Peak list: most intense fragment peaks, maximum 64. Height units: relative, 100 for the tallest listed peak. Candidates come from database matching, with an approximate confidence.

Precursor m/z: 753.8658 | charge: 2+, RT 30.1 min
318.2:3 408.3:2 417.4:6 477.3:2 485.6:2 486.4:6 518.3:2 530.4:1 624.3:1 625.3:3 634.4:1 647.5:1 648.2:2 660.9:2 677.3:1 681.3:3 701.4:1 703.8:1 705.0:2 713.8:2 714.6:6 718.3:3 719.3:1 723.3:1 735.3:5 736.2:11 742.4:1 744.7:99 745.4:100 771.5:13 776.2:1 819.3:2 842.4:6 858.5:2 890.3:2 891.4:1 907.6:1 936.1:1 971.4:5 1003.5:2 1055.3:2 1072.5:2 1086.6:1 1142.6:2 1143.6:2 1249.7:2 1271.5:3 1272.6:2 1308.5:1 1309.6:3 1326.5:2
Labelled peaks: 318.2 y2+; 417.4 y3+; 486.4 y9++; 518.3 b4-H2O+; 625.3 y11++; 648.2 b5-NH3+; 714.6 y6+; 718.3 b6-H2O+; 736.2 b6+; 744.7 p-H2O++; 771.5 y7+; 842.4 y8+; 890.3 b8+; 891.4 b8+ 13C; 971.4 y9+; 1249.7 y11+; 1309.6 b12-NH3+; 1326.5 b12+
Likeliest peptide: QEYDEAGPSIVHR(+6.02), almost certain
Modifications: a heavy SILAC label on R13
Elemental formula: C58[13C]6H97N19O23
Theoretical neutral mass: 1505.7206 Da
Bond coverage: 9 of 12

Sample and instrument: The sample originates from Mus musculus. Sample conditions: strain: TtT/GF; material: cultured cells; silac mix: vehicle (light) and SB431542 TGFβ receptor I inhibitor (heavy); fraction: fraction 4. Protein cleavage by trypsin. Spectra were acquired on LTQ Orbitrap. The fragment scans are low resolution (about ±0.5 m/z).